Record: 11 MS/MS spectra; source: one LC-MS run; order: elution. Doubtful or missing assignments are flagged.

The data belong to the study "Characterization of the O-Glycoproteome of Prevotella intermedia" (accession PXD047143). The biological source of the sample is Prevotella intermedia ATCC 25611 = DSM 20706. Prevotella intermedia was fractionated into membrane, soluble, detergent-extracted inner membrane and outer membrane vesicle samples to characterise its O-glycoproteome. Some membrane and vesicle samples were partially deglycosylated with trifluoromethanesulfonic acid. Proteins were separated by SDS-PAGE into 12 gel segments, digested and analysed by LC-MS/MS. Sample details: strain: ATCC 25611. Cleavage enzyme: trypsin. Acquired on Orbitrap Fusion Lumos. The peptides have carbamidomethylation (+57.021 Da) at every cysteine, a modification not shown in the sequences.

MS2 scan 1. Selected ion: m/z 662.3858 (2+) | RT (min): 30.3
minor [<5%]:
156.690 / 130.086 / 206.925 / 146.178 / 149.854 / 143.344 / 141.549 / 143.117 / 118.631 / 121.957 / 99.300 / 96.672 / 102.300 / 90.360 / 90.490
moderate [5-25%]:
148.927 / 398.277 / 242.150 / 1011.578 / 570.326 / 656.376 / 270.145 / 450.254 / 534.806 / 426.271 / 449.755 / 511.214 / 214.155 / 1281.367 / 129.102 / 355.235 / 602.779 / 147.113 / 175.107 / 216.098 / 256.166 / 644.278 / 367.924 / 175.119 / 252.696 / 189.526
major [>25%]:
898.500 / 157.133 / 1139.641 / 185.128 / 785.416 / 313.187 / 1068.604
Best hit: AIAGILEN(-nh3)GNLKK [very low, 35%]; AIAGILENGN(-nh3)LKK [very low, 35%]; anything else [very low, 30%]
Positional isomers that this scan does not fully resolve.
Identified fragments (first sequence): y1-H2O 129.102 | y1-NH3 130.086 | y1 147.113 | a2 157.133 | b2 185.128 | internal IAG 242.150 | b3 256.166 | b4 313.187 | internal IAGI 355.235 | a5 398.277 | b5 426.271 | y8²⁺ 449.755 | y10²⁺ 534.806 | y11²⁺ 570.326 | y6 656.376 | y7 785.416 | y8 898.500 | y9 1011.578 | y10 1068.604 | y11 1139.641

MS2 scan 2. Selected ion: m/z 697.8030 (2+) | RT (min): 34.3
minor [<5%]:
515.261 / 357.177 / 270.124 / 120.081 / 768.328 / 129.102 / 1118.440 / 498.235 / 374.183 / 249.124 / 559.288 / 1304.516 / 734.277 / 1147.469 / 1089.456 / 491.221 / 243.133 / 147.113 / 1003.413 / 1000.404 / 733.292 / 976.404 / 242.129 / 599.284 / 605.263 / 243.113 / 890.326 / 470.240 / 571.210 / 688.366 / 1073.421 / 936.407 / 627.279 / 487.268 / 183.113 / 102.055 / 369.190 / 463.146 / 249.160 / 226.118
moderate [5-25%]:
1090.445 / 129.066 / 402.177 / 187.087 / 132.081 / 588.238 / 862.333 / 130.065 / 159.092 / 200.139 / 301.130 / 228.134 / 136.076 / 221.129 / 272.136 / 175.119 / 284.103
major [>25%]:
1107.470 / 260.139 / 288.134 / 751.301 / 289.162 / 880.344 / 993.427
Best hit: unknown

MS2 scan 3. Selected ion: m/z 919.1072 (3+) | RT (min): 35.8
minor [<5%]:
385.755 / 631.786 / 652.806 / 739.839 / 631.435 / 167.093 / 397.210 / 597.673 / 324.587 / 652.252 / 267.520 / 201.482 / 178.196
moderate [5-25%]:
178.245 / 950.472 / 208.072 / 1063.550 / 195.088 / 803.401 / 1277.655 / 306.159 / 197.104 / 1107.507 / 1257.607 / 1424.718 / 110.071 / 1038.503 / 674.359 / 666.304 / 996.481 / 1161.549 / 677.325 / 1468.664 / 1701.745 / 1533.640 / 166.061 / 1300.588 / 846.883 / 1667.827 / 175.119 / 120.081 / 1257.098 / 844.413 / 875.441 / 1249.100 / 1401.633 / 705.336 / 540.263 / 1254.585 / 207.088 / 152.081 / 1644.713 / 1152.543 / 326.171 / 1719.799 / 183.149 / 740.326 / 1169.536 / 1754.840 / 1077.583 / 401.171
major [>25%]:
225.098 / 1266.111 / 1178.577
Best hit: no reliable match

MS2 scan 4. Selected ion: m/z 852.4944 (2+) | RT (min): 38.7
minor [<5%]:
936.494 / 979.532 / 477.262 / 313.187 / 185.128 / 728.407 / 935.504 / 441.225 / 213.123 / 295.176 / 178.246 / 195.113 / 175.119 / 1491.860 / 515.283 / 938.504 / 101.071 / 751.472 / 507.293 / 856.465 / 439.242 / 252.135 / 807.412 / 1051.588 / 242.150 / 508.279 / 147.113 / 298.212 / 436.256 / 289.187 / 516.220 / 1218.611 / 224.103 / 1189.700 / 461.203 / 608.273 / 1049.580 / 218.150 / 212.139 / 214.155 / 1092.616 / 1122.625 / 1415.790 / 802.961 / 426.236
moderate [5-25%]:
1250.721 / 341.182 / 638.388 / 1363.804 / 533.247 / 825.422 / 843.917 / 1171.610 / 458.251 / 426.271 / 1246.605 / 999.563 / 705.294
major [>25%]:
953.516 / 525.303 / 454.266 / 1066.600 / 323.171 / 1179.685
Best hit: (+26)-VSQLALLPQGRPEAAK [moderate, 80%]; anything else [very low, 20%]
Identified fragments: immonium Q 101.071 | y1 147.113 | a2 185.128 | b2-H2O 195.113 | b2 213.123 | internal QL-CO 214.155 | y2 218.150 | internal QL 242.150 | y3 289.187 | internal LAL 298.212 | a3 313.187 | b3-H2O 323.171 | b3 341.182 | a4 426.271 | b4-H2O 436.256 | internal PQGR 439.242 | b4 454.266 | y9²⁺ 477.262 | b5-H2O 507.293 | b5-NH3 508.279 | y5 515.283 | b5 525.303 | b6 638.388 | y7 728.407 | b7 751.472 | y8 856.465 | y9-H2O 935.504 | y9-NH3 936.494 | y9 953.516 | y10-NH3 1049.580 | y10 1066.600 | y11 1179.685 | b11 1189.700 | y12 1250.721 | y13 1363.804 | b13 1415.790 | y14 1491.860

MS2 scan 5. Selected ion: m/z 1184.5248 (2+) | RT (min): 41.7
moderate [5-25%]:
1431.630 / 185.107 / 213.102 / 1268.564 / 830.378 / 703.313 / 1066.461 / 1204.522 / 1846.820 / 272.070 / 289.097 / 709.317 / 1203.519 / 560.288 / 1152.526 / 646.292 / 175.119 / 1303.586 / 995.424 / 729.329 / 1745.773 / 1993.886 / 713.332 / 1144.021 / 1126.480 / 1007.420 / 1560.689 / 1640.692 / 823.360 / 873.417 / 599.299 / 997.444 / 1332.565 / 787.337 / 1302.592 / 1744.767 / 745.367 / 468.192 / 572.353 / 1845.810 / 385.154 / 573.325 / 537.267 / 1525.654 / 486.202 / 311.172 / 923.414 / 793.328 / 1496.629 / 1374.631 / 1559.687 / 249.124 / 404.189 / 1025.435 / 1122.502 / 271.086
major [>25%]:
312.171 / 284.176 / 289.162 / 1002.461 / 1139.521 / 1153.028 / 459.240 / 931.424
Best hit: (+26)-VWFTGQQYEHATTM(ox)NQDNR [high, 90%]
Identified fragments: y1 175.119 | internal FT 249.124 | a2 284.176 | y2 289.162 | b2 312.171 | y3 404.189 | b3 459.240 | b4 560.288 | b5-H2O 599.299 | y5 646.292 | b12-NH3²⁺ 729.329 | b6 745.367 | y6 793.328 | y7-CH4SO 830.378 | y8-CH4SO 931.424 | y8 995.424 | y9-CH4SO 1002.461 | y9 1066.461 | y10-CH4SO 1139.521 | precursor-CH4SO²⁺ 1152.526 | precursor-CH4SO²⁺ M+1 1153.028 | y10 1203.519 | y10 M+1 1204.522 | y11-CH4SO 1268.564 | b10 1302.592 | b10 M+1 1303.586 | y11 1332.565 | y12-CH4SO 1431.630 | y13-CH4SO 1559.687 | y13-CH4SO M+1 1560.689 | y15-CH4SO 1744.767 | y15-CH4SO M+1 1745.773 | y16-CH4SO 1845.810 | y16-CH4SO M+1 1846.820

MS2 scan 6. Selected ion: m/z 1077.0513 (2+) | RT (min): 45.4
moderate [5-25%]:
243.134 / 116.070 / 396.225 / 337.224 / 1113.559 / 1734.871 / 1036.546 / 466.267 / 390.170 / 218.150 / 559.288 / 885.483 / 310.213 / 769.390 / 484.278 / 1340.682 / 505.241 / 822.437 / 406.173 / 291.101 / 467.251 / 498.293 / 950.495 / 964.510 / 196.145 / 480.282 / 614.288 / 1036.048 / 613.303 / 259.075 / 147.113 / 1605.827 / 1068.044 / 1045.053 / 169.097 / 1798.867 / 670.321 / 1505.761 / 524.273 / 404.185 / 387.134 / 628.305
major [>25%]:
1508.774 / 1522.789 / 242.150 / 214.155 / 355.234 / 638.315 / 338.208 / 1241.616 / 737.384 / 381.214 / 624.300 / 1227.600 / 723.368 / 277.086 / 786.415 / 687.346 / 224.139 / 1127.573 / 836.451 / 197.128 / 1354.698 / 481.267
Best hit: QLIEM(ox)PALNYQVVNE(me)YAK [high, 90%]
Identified fragments: y1 147.113 | internal PA 169.097 | a2 214.155 | y2 218.150 | b2-H2O 224.139 | b2 242.150 | internal IE 243.134 | internal EM(ox)-H2O 259.075 | internal EM(ox) 277.086 | b3-H2O 337.224 | b3-NH3 338.208 | b3 355.234 | y3 381.214 | internal IEM(ox) 390.170 | internal PALN 396.225 | internal NYQ 406.173 | b4-H2O 466.267 | b4-NH3 467.251 | b4 484.278 | internal NYQV 505.241 | y4 524.273 | internal PALNY 559.288 | b5-H2O 613.303 | b5-NH3 614.288 | y5 638.315 | internal PALNYQ 687.346 | y6 737.384 | y7 836.451 | y8 964.510 | precursor-CH4SO²⁺ 1045.053 | precursor-H2O²⁺ 1068.044 | y9 1127.573 | y10 1241.616 | y11 1354.698 | y13-NH3 1505.761 | y13 1522.789 | y14-CH4SO 1605.827 | y15-CH4SO 1734.871 | y15 1798.867

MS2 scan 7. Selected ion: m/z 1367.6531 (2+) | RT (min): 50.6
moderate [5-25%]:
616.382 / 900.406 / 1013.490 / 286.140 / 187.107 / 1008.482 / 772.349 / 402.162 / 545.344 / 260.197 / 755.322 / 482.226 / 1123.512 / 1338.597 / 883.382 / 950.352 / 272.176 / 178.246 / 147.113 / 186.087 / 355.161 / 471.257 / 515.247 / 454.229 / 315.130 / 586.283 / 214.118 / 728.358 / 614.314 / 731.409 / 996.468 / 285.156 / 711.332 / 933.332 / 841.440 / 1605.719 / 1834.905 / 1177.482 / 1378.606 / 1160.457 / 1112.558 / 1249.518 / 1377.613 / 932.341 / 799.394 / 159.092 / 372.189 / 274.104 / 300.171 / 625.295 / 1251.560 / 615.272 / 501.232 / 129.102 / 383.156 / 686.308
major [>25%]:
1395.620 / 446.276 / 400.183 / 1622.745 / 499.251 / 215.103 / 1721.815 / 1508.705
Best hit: DVANVSGEQIVNIGSQDM(diox)NDAVWLK [high, 90%]
Identified fragments: y1-H2O 129.102 | y1 147.113 | immonium W 159.092 | internal AN 186.087 | a2 187.107 | internal NV 214.118 | b2 215.103 | y2 260.197 | internal WL-CO 272.176 | internal SGE 274.104 | internal VAN 285.156 | b3 286.140 | internal WL 300.171 | internal GEQ 315.130 | a4 372.189 | b4-NH3 383.156 | b4 400.183 | internal SGEQ 402.162 | y3 446.276 | a5 471.257 | b5-NH3 482.226 | b5 499.251 | y4 545.344 | b6 586.283 | y5 616.382 | b7-H2O 625.295 | y6 731.409 | b8-NH3 755.322 | b8 772.349 | b9-NH3 883.382 | b9 900.406 | b10-NH3 996.468 | y8 1008.482 | b10 1013.490 | b11 1112.558 | y9 1123.512 | y10 1251.560 | y11 1338.597 | y12-H2O 1377.613 | y12-NH3 1378.606 | y12 1395.620 | y13 1508.705 | y14-NH3 1605.719 | y14 1622.745 | y15 1721.815 | y16 1834.905

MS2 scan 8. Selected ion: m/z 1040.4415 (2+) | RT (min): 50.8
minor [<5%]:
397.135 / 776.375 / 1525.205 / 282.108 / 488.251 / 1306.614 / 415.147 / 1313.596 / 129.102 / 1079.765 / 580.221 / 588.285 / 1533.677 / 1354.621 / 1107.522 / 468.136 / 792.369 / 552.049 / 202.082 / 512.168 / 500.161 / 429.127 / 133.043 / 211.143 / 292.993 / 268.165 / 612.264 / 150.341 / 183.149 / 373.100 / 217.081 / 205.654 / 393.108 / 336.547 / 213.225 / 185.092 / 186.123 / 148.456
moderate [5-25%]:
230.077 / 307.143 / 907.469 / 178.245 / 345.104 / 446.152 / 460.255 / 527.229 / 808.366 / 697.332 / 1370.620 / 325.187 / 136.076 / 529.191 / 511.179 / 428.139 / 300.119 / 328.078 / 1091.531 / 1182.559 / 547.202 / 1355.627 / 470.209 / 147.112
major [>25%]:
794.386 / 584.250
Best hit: NDDTTYGMGW(diox)LPLGGYCK [high, 85%]; anything else [very low, 15%]
Identified fragments: y1-H2O 129.102 | immonium C(cam) 133.043 | immonium Y 136.076 | y1 147.112 | internal LP-CO 183.149 | a2 202.082 | internal LP 211.143 | internal DT 217.081 | b2 230.077 | internal PLG 268.165 | y2 307.143 | internal PLGG 325.187 | b3-NH3 328.078 | b3 345.104 | b4-H2O 428.139 | b4-NH3 429.127 | b4 446.152 | y3 470.209 | internal PLGGY 488.251 | y4 527.229 | b5-H2O 529.191 | b5 547.202 | y5 584.250 | y6 697.332 | y7 794.386 | y8 907.469 | y10 1182.559 | y11 1313.596 | y12 1370.620 | y13 1533.677

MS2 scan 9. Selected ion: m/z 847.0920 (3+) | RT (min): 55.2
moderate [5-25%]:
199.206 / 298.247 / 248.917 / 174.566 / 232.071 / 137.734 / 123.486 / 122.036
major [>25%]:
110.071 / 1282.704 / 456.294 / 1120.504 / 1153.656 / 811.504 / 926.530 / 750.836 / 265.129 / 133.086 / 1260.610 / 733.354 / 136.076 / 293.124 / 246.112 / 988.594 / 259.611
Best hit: (+26)-HEQGWVDELHENLDELIPAIR [very low, 30%]; anything else [moderate, 70%]
Identified fragments: immonium H 110.071 | a2 265.129 | b2 293.124 | y4 456.294 | b12²⁺ 750.836 | y7 811.504 | y8 926.530 | b9 1120.504 | y10 1153.656 | y11 1282.704

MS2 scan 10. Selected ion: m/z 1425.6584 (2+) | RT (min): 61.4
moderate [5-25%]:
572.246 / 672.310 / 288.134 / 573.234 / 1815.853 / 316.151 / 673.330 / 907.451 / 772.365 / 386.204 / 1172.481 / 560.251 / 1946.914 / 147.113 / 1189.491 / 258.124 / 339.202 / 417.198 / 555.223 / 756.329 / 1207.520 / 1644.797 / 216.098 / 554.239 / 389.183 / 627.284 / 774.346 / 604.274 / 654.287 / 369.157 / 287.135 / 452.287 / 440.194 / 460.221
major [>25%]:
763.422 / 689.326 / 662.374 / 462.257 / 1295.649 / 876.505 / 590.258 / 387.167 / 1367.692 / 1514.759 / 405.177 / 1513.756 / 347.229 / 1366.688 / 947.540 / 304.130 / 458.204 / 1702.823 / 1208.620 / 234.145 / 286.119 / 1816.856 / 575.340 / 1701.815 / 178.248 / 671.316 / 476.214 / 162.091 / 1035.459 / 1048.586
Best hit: (ac)-FNTANVTNMNGMFASCTALTSLDLSK [moderate, 80%]; anything else [very low, 20%]
Identified fragments: y1 147.113 | a1 162.091 | internal NT 216.098 | y2 234.145 | b2-H2O 286.119 | internal NTA 287.135 | b2 304.130 | internal SLD 316.151 | y3 347.229 | internal TANV 386.204 | b3-H2O 387.167 | b3 405.177 | internal TSLD 417.198 | b4-H2O 458.204 | y4 462.257 | b4 476.214 | b5-H2O 572.246 | b5-NH3 573.234 | y5 575.340 | b5 590.258 | y6 662.374 | b6-H2O 671.316 | b6 689.326 | y7 763.422 | b7-H2O 772.365 | y8 876.505 | y9 947.540 | b9 1035.459 | y10 1048.586 | b11-NH3 1189.491 | y11 1208.620 | y12 1295.649 | y13 1366.688 | y13 M+1 1367.692 | y14 1513.756 | y14 M+1 1514.759 | y15 1644.797 | y16 1701.815 | y16 M+1 1702.823 | y17 1815.853 | y17 M+1 1816.856 | y18 1946.914

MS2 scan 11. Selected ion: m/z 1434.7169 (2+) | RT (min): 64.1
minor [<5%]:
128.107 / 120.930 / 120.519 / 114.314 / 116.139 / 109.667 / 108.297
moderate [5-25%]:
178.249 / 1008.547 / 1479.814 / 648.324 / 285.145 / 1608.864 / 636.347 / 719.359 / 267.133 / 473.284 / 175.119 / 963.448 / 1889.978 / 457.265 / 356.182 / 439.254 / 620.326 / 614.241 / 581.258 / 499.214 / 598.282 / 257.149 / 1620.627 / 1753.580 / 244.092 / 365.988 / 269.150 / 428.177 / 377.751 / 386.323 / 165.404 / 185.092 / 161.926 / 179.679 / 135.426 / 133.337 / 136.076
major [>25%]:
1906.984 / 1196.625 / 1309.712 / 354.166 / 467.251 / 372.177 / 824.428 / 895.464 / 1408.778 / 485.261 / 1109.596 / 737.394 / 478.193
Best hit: (ac)-LESIYAQDPSNEAVLSTLASTYNALR [high, 90%]
Identified fragments: a1 128.107 | immonium Y 136.076 | y1 175.119 | internal PS 185.092 | internal QD 244.092 | a2 257.149 | b2-H2O 267.133 | b2 285.145 | b3-H2O 354.166 | b3 372.177 | internal QDPS 428.177 | a4 457.265 | b4-H2O 467.251 | y4 473.284 | internal YAQD 478.193 | b4 485.261 | internal PSNEA 499.214 | internal PSNEAV 598.282 | a5 620.326 | y5 636.347 | b5 648.324 | b6 719.359 | y6 737.394 | y7 824.428 | y8 895.464 | y9 1008.547 | y10 1109.596 | y11 1196.625 | y12 1309.712 | y13 1408.778 | y14 1479.814 | y15 1608.864 | y18 1906.984